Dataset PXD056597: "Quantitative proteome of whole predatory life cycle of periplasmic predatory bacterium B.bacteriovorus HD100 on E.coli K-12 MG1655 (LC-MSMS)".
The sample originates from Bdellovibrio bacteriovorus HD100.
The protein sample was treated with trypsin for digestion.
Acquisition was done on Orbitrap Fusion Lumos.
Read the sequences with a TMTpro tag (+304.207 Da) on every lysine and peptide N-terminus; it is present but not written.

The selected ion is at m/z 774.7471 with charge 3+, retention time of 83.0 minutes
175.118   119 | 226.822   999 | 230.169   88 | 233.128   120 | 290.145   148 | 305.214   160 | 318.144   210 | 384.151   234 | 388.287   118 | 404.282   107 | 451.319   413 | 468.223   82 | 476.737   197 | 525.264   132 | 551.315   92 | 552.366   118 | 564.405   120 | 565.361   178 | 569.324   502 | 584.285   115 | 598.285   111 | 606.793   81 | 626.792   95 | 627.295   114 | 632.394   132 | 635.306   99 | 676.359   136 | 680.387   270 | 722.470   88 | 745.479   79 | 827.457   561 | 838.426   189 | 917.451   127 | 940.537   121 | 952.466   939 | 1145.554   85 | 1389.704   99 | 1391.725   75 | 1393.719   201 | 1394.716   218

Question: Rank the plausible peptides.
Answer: TYPGDNPYGLIFDNK
Est. probability: 99%

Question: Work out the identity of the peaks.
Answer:
305.214	tag ion
318.144	YPG internal
384.151	PGDN internal
451.319	y1
551.315	b2-H2O
565.361	y2
569.324	b2
680.387	y3
827.457	y4
838.426	b5
940.537	y5
952.466	b6

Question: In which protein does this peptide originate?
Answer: Uncharacterized protein (Bd1148, Q6MNT8), residues 124 to 138.

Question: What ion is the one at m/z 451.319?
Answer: Peak m/z 451.319 -> y1: the last residue (K), charge 1+.

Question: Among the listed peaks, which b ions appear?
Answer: b2, b5 and b6.